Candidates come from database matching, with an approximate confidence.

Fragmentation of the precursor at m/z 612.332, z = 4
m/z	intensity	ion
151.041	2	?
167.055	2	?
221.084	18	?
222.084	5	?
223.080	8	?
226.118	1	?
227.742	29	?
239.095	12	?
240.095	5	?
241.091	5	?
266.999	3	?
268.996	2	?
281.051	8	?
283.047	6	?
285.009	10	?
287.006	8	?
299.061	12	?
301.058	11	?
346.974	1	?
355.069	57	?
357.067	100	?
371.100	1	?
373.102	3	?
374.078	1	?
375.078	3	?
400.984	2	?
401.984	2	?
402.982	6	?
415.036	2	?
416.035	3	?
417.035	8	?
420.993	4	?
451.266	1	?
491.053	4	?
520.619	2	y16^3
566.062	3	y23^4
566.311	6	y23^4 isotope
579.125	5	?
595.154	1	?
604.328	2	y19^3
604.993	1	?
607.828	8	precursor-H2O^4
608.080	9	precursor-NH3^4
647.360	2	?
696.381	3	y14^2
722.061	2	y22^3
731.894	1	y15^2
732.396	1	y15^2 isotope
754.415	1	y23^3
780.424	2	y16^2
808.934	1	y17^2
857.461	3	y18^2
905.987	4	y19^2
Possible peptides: {"QGPPQKPPGPAGPIRQASQAGPGPR": "90%"}
PTMs: none
Elemental formula: C106H172N36O31
Theoretical neutral mass: 2445.2989 Da
Matched intensity: 12%
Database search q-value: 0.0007
Residues the ladder does not order: Q1-G2, P4-K6, G12-R25

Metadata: Proteins were cut into peptides with trypsin. Tandem mass spectra were obtained by HCD.